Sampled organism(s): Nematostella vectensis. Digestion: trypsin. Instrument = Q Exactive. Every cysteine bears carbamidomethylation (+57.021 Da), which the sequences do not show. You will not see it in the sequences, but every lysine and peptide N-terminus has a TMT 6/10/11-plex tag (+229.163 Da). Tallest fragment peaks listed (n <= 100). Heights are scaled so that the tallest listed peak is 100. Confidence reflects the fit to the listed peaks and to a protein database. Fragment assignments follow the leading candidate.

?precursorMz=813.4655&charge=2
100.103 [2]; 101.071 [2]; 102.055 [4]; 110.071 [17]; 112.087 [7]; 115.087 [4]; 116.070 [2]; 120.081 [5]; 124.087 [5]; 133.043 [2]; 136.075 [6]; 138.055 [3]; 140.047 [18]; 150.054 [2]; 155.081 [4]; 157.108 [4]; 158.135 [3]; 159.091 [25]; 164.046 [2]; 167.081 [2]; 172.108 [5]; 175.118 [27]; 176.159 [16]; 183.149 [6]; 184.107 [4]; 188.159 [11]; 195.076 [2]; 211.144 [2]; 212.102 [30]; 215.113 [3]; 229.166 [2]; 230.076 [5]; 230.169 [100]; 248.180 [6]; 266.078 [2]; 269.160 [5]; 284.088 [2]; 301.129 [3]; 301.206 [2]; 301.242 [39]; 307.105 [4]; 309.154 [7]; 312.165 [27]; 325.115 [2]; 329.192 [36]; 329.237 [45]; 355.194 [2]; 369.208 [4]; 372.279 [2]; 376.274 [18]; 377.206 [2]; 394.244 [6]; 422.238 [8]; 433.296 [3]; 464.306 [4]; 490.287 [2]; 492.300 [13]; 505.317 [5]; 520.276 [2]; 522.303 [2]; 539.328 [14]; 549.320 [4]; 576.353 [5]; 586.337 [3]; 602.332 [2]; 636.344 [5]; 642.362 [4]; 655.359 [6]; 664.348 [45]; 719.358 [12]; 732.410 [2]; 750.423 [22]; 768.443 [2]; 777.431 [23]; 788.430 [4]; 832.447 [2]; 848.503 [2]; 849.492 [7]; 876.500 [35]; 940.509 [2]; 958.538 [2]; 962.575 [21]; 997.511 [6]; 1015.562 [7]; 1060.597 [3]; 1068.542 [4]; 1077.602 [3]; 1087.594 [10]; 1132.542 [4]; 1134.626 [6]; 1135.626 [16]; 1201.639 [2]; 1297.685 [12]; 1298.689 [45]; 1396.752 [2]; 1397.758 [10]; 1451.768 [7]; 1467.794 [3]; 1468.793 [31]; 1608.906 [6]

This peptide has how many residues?
Residues: 13.

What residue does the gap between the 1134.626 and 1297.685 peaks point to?
Taking the difference yields 163.059, in agreement with tyrosine (Y), residue mass 163.063.

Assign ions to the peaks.
R-NH3 immonium at 112.087; Y immonium at 136.075; internal-PG at 155.081; y_1-H2O at 157.108; y_1 at 175.118; internal-PI-CO at 183.149; internal-PN-CO at 184.107; internal-PI at 211.144; internal-PN at 212.102; y_2-NH3 at 215.113; cleaved tag at 230.169; a_1 at 301.242; internal-PNP at 309.154; y_3-NH3 at 312.165; y_3 at 329.192; b_1 at 329.237; internal-PNPI at 422.238; a_2 at 464.306; b_2 at 492.300; y_5-NH3 at 522.303; y_5 at 539.328; b_3 at 549.320; y_6-NH3 at 636.344; b_4 at 664.348; y_7 at 750.423; b_5 at 777.431; a_6 at 848.503; y_8 at 849.492; b_6 at 876.500; y_9 at 962.575; y_10 at 1077.602; b_8 at 1087.594; y_11 at 1134.626; y_12 at 1297.685

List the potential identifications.
VYGDIVPNPIPGR
Match probability: 99%